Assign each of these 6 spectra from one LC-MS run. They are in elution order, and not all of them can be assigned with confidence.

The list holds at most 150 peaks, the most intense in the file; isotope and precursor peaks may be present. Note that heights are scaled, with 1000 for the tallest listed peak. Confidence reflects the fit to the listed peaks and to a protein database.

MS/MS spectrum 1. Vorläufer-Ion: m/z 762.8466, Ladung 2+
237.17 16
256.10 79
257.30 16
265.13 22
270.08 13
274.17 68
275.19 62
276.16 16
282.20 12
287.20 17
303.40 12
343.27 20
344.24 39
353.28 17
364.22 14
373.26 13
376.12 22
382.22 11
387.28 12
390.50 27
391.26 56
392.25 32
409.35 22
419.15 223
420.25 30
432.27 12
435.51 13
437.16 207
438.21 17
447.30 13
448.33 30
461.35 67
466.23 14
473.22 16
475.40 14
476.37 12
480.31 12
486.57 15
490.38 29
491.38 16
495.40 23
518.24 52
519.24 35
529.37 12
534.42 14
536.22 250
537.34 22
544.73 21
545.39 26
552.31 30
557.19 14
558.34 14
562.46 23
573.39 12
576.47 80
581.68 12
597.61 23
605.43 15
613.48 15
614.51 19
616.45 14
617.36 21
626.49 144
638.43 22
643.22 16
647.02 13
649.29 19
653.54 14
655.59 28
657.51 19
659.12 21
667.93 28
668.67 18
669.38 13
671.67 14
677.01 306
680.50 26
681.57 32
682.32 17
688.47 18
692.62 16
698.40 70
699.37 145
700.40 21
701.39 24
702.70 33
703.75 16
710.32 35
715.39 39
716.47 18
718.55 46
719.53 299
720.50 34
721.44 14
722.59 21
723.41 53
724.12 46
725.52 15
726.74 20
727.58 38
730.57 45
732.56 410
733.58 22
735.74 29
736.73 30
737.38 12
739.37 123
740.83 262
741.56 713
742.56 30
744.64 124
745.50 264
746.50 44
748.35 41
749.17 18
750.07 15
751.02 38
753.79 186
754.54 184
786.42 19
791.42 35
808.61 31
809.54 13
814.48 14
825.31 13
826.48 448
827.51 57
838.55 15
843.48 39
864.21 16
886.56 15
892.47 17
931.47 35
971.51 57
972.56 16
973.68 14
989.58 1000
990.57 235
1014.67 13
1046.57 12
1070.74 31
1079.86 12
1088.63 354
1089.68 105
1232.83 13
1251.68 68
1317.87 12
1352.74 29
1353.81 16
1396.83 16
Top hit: [Carbamyl]-ETYVYSYDADKK - fairly high
Modifications: carbamylation on the N-terminus
Explained intensity: 48%
Cleavages seen: 8 of 11
Organism: Bacillus subtilis
Peak identities:
b(2)-H2O: 256.10
b(2): 274.17
b(3)-H2O: 419.15
b(3): 437.16
b(3) isotope: 438.21
y(4): 461.35
y(8)^2: 495.40
b(4)-H2O: 518.24
b(4): 536.22
b(4) isotope: 537.34
y(5): 576.47
y(10)^2: 626.49
y(11)^2: 677.01
b(5): 699.37
b(5) isotope: 700.40
y(6): 739.37
parent-H2O^2: 753.79
y(7): 826.48
y(7) isotope: 827.51
b(7)-H2O: 931.47
y(8)-H2O: 971.51
y(8)-H2O isotope: 972.56
y(8): 989.58
y(8) isotope: 990.57
y(9): 1088.63
y(9) isotope: 1089.68
y(10): 1251.68
y(11): 1352.74
y(11) isotope: 1353.81

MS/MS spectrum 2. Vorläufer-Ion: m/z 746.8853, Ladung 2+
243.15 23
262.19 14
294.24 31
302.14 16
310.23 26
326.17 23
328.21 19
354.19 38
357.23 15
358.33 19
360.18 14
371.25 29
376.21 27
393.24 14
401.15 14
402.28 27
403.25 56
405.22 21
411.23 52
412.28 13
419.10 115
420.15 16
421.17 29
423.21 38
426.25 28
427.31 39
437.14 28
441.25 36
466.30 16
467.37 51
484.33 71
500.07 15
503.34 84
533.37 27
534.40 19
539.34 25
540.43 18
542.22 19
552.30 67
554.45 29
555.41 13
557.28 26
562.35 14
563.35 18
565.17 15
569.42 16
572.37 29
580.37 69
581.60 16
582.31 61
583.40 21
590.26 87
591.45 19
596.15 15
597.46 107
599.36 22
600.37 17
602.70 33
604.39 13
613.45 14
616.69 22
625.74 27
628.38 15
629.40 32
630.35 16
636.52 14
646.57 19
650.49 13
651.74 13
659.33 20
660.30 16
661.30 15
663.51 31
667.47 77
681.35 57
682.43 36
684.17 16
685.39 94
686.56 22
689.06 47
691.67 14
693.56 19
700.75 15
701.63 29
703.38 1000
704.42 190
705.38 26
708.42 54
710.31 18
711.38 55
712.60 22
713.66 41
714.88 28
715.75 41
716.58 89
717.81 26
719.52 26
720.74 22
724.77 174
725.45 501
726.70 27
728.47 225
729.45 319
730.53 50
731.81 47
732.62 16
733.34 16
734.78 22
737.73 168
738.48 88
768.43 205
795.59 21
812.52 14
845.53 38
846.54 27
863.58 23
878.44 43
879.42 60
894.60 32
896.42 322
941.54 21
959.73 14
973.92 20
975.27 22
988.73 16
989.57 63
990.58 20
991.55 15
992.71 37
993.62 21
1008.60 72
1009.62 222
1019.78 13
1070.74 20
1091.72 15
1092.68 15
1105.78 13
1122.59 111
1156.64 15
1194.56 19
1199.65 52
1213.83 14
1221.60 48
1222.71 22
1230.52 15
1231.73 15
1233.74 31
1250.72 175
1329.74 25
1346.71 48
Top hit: AK[Carbamyl]QLIQSEEEFK - medium or [Carbamyl]-AKQLIQSEEEFK - very low
Organism: Bacillus subtilis
Peak identities (first sequence):
b(2): 243.15
y(2): 294.24
b(3)-NH3: 354.19
b(3): 371.25
y(3)-H2O: 405.22
y(3): 423.21
b(4)-NH3: 467.37
b(4): 484.33
y(4): 552.30
b(5)-NH3: 580.37
b(5): 597.46
y(5): 681.35
b(6)-NH3: 708.42
b(6): 725.45
parent-H2O^2: 737.73
y(6): 768.43
y(7)-H2O: 878.44
y(7)-NH3: 879.42
y(7): 896.42
b(8): 941.54
y(8): 1009.62
y(9): 1122.59
b(10): 1199.65
y(10): 1250.72
b(11)-NH3: 1329.74
b(11): 1346.71

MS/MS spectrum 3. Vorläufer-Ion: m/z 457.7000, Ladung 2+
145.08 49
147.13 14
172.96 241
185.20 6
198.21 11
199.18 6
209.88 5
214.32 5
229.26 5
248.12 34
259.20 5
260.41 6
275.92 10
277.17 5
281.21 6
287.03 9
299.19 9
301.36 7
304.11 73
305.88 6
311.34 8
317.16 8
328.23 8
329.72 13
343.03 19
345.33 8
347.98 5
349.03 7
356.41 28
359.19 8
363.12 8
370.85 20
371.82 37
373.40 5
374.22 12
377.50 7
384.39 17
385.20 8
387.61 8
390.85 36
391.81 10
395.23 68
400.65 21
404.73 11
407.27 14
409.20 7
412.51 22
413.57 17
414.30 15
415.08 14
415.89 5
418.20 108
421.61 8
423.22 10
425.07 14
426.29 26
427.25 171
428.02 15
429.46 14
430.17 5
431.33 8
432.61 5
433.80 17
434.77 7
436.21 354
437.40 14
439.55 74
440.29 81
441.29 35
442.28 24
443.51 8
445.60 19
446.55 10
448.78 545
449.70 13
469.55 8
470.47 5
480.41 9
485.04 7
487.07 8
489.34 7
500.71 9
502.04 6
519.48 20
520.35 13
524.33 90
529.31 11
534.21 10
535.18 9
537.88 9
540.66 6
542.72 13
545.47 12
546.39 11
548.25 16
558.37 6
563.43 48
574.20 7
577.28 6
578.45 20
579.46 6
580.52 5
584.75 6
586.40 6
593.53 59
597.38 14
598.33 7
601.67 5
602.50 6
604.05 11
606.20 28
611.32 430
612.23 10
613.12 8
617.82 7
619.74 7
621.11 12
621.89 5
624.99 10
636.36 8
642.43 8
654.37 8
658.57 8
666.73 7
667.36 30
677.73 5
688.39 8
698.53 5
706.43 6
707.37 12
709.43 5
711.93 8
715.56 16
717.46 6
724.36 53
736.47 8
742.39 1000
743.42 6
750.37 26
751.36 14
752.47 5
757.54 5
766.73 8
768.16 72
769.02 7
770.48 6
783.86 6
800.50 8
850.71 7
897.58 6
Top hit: [Carbamyl]-EMSEFTK - fairly high
Modifications: carbamylation on the N-terminus
Explained intensity: 56%
Cleavages seen: 6 of 6
Peak identities:
a(1): 145.08
b(1): 172.96
y(2): 248.12
b(2): 304.11
y(6)^2: 371.82
y(3): 395.23
parent-H2O^2: 448.78
y(4): 524.33
y(5): 611.32
y(5) isotope: 612.23
b(5): 667.36
y(6)-H2O: 724.36
y(6): 742.39
y(6) isotope: 743.42
b(6)-H2O: 750.37
b(6)-H2O isotope: 751.36
b(6): 768.16
b(6) isotope: 769.02

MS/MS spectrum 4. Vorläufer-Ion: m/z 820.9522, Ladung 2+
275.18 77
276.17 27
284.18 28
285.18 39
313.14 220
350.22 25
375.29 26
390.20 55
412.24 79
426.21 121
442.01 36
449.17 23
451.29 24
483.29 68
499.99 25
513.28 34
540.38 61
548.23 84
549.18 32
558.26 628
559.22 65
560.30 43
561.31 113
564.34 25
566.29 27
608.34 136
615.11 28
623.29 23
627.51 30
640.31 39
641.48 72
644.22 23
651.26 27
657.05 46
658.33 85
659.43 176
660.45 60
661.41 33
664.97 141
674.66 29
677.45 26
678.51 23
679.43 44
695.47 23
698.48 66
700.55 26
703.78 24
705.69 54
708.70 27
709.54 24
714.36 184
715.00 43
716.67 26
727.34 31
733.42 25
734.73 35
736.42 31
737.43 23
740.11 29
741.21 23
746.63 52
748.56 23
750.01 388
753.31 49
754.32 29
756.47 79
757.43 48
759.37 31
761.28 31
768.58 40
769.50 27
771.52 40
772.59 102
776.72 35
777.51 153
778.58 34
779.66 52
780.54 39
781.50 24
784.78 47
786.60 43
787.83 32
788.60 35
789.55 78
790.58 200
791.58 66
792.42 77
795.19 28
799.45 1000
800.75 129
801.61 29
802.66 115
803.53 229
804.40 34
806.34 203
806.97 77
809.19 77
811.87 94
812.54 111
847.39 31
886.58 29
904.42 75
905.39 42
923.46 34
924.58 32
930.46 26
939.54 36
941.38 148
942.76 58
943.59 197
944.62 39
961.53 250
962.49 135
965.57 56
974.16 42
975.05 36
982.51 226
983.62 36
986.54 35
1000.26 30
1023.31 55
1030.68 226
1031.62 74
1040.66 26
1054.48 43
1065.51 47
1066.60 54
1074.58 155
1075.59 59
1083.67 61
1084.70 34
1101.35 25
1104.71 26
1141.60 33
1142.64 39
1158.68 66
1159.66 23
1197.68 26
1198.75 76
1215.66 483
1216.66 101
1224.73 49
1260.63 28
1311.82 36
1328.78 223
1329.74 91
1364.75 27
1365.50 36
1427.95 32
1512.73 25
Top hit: [Carbamyl]-VAVIGQSGNLTPADKK - fairly high
Modifications: carbamylation on the N-terminus
Explained intensity: 41%
Cleavages seen: 13 of 15
Organism: Bacillus subtilis
Peak identities:
y(2): 275.18
a(3): 285.18
b(3): 313.14
y(3): 390.20
b(4): 426.21
b(5): 483.29
y(5)-H2O: 540.38
y(5): 558.26
y(5) isotope: 559.22
y(12)^2: 608.34
y(6): 659.43
y(6) isotope: 660.45
y(13)^2: 664.97
b(7): 698.48
y(14)^2: 714.36
y(15)^2: 750.01
y(7): 772.59
parent-H2O^2: 811.87
y(8): 886.58
y(9): 943.59
y(9) isotope: 944.62
b(10)-NH3: 965.57
b(10): 982.51
b(10) isotope: 983.62
y(10): 1030.68
y(10) isotope: 1031.62
b(11)-NH3: 1066.60
b(11): 1083.67
b(11) isotope: 1084.70
y(11): 1158.68
y(11) isotope: 1159.66
y(12)-H2O: 1197.68
y(12): 1215.66
y(12) isotope: 1216.66
y(13): 1328.78
y(13) isotope: 1329.74

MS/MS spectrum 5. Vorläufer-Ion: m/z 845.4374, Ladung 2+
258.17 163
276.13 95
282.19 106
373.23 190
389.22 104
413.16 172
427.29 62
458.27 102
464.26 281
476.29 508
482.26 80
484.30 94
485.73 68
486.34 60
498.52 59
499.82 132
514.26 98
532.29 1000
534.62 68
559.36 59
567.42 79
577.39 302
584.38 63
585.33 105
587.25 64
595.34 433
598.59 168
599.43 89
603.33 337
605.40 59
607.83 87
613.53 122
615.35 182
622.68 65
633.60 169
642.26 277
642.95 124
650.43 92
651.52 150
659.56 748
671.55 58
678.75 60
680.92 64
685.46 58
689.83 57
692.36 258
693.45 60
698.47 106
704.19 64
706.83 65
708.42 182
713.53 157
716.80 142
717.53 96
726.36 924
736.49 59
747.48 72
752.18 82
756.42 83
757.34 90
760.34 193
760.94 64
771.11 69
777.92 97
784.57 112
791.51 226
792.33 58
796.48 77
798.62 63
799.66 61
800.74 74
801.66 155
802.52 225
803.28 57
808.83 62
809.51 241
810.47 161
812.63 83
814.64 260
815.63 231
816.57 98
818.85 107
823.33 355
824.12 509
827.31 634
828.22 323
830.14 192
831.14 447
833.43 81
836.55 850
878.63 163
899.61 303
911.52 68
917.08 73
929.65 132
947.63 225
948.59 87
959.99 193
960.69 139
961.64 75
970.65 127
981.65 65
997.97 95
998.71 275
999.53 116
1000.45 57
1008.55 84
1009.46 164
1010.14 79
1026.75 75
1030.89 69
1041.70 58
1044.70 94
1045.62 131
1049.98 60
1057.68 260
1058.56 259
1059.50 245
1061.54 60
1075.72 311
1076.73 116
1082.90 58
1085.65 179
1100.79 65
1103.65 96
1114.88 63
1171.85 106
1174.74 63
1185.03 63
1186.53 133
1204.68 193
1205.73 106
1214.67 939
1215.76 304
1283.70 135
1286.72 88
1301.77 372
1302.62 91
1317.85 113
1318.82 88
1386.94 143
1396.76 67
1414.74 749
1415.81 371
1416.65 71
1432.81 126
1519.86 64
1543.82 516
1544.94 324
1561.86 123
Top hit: [Carbamidomethyl]-LSDIEQRVSESIEK - fairly high
Modifications: carbamidomethylation on the N-terminus
Explained intensity: 42%
Cleavages seen: 13 of 13
Organism: Bacillus subtilis
Peak identities:
b(2): 258.17
y(2): 276.13
b(3): 373.23
y(3): 389.22
a(4) or y(4)-H2O: 458.27
y(4): 476.29
b(4): 486.34
y(5): 605.40
b(5): 615.35
y(11)^2: 659.56
y(6): 692.36
y(6) isotope: 693.45
b(6)-NH3: 726.36
y(7): 791.51
y(7) isotope: 792.33
parent-H2O^2: 836.55
b(7): 899.61
y(8): 947.63
y(8) isotope: 948.59
b(8)-NH3: 981.65
b(8): 998.71
b(8) isotope: 999.53
y(9)-H2O or a(9): 1057.68
y(9): 1075.72
y(9) isotope: 1076.73
b(9): 1085.65
y(10): 1204.68
y(10) isotope: 1205.73
b(10): 1214.67
b(10) isotope: 1215.76
b(11)-H2O: 1283.70
b(11): 1301.77
b(11) isotope: 1302.62
y(11): 1317.85
y(11) isotope: 1318.82
b(12)-H2O: 1396.76
b(12): 1414.74
b(12) isotope: 1415.81
y(12): 1432.81
y(13): 1519.86
b(13): 1543.82
b(13) isotope: 1544.94

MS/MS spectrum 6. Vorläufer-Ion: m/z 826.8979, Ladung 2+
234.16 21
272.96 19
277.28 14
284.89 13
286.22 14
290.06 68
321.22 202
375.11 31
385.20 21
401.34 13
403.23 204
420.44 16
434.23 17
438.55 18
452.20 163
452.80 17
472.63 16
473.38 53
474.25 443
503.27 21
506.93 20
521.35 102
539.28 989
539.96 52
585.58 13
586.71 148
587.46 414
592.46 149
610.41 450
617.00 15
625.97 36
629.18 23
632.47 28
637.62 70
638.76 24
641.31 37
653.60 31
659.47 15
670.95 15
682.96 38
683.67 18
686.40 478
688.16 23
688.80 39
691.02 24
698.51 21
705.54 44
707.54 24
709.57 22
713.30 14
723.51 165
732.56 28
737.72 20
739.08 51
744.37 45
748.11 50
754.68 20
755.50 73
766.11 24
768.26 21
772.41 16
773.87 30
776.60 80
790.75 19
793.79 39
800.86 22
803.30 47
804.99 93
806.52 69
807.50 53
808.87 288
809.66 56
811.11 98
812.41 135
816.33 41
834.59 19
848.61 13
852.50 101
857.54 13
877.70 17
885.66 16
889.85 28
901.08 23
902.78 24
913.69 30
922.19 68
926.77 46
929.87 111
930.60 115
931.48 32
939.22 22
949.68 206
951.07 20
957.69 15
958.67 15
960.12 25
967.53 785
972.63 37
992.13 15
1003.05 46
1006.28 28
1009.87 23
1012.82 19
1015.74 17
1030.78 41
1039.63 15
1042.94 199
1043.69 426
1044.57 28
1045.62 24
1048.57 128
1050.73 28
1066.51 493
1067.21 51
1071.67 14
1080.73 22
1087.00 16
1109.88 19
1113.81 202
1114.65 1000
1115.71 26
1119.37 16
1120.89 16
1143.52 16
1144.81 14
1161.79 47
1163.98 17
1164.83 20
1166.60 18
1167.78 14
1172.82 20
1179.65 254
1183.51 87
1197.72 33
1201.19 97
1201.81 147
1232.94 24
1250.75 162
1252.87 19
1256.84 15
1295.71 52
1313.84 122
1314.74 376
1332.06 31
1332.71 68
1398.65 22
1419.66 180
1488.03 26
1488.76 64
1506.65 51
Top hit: [Carbamyl]-DMLALVDELASMSSK - fairly high
Modifications: carbamylation on the N-terminus
Explained intensity: 65%
Cleavages seen: 13 of 14
Organism: Bacillus subtilis
Peak identities:
y(2): 234.16
b(2): 290.06
y(3): 321.22
a(3): 375.11
b(3)-H2O: 385.20
b(3): 403.23
y(4): 452.20
b(4): 474.25
y(5)-H2O: 521.35
y(5): 539.28
b(5): 587.46
y(6)-H2O: 592.46
y(6): 610.41
b(6): 686.40
y(7)-H2O: 705.54
y(7): 723.51
y(8): 852.50
b(8): 930.60
b(8) isotope: 931.48
y(9): 967.53
b(9): 1043.69
b(9) isotope: 1044.57
y(10)-H2O: 1048.57
y(10): 1066.51
b(10): 1114.65
b(10) isotope: 1115.71
y(11)-H2O: 1161.79
y(11): 1179.65
b(11)-H2O: 1183.51
b(11): 1201.81
y(12): 1250.75
b(12)-H2O: 1314.74
b(12): 1332.71
b(13): 1419.66
b(14)-H2O: 1488.76
b(14): 1506.65

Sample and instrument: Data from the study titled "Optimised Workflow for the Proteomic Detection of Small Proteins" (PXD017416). Material from Bacillus subtilis subsp. subtilis str. 168 was analysed. The proteins underwent trypsin digestion. Peptide fragmentation: CID. Low-resolution MS/MS; allow 0.5 m/z on fragment masses.